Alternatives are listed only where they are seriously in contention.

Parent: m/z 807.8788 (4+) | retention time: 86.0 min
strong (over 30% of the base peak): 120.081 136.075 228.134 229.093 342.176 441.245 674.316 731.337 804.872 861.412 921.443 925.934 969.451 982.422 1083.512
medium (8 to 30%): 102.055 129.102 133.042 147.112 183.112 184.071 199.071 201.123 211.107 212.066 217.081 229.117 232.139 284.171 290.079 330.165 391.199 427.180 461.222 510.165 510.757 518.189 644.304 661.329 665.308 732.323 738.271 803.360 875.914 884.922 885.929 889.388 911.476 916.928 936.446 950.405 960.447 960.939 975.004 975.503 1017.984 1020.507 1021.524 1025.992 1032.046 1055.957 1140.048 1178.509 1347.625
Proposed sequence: NNLVGYC[Carbamidomethyl]ELDLSEIFNPDVDHNKEEHK
Assignment confidence: high
Modified residues: carbamidomethylation on C7; Monoisotopic mass: 3227.4830 Da; Mass error: +1.0 ppm; Bonds covered: 16 of 26; Protein match: Phosphatidylserine decarboxylase proenzyme 2 (PSD2, A0A2R6WR80); Residues: 136-162; Organism: Marchantia polymorpha; Order taken from the database: G5-Y6, C7-E8, P17-D20, H21-E25
Peak annotations: 342.176 is b3, 229.093 is b2, 804.872 is y13^2, 969.451 is y16^2, 120.081 is Imm-F, 674.316 is y11^2, 228.134 is NL internal, 861.412 is y14^2, 921.443 is y7, 136.075 is Imm-Y, 925.934 is y15^2, 441.245 is b4, 731.337 is y12^2, 1083.512 is y18^2, 1347.625 is y11, 518.189 is C[Carbamidomethyl]ELD internal, 102.055 is Imm-E, 284.171 is y2, 290.079 is C[Carbamidomethyl]E internal, 1178.509 is b10, 1025.992 is y17^2, 217.081 is SE internal, 960.939 is y16-17^2, 201.123 is LS internal, 212.066 is b2-17, 330.165 is LSE internal, 644.304 is b6-17, 665.308 is y11-18^2, 183.112 is LS-18 internal, 661.329 is b6, 229.117 is LD internal, 950.405 is b8, 133.042 is Imm-C(cam), 147.112 is y1, 960.447 is y16-18^2, 1140.048 is y19^2, 427.180 is PDVD internal, 129.102 is y1-18, 199.071 is SE-18 internal, 916.928 is y15-18^2, 510.165 is GYC[Carbamidomethyl]E internal

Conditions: This sample is of Marchantia polymorpha origin. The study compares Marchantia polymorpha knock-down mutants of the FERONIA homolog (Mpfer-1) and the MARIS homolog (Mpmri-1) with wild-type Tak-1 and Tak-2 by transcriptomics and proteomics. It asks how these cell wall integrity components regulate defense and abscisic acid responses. The sample: run type: fraction series; material: thallus with rhizoids; pooled conditions: Tak-1, Tak-2, Mpfer-1, Mpmri-1; extract: strong cation exchange fractionation; fraction: SCX fraction 8. Protease for the digest: trypsin. Acquisition: HCD on Q Exactive Plus.